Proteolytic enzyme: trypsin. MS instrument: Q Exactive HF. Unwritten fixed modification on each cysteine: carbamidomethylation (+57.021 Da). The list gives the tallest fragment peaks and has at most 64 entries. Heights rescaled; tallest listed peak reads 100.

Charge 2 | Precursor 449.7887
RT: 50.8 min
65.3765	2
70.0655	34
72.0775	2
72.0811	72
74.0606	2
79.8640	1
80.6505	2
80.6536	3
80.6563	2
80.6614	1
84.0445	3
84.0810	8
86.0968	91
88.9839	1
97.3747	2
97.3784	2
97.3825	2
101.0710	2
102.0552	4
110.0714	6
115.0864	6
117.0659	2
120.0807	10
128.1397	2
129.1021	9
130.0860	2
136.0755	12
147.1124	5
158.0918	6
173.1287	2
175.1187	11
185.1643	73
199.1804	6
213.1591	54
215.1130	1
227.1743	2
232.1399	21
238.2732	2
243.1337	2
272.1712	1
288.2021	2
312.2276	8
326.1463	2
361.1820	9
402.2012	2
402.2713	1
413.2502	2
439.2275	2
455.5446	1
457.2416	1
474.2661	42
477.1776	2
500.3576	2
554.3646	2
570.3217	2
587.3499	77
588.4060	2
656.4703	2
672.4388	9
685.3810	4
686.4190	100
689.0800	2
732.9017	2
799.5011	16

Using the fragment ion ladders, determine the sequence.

The uncharged mass of the precursor at m/z 449.7887 (2+) is 897.563 Da.

y fragments, read from the C-terminus, starting with one water and one proton (19.018):
y1 175.1187: +156.1009 = R
y2 232.1399: +57.0212 = G
y3 361.1820: +129.0421 = E
y4 474.2661: +113.0841 = L/I
y5 587.3499: +113.0838 = L/I
y6 686.4190: +99.0691 = V
y7 799.5011: +113.0821 = L/I
Step from the last y ion to MH+: 99.07 = V

We read the b series from the N-terminus, starting from a proton (1.007):
b2 213.1591: +212.1518 = a gap consistent with L/I + V
b3 312.2276: +99.0685 = V

The peptide VLVLLEGR is the match, with a theoretical mass of 897.565 Da. The ladders do not distinguish L from I.

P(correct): 0.99
Marked peaks:
175.1187	y1
232.1399	y2
361.1820	y3
474.2661	y4
587.3499	y5
686.4190	y6
799.5011	y7
213.1591	b2
312.2276	b3
158.0918	y1-NH3
215.1130	y2-NH3
457.2416	y4-NH3
570.3217	y5-NH3
185.1643	a2
199.1804	int LL-CO
227.1743	int LL
243.1337	int LE
72.0811	immonium V
84.0445	immonium E-H2O
86.0968	immonium L/I
102.0552	immonium E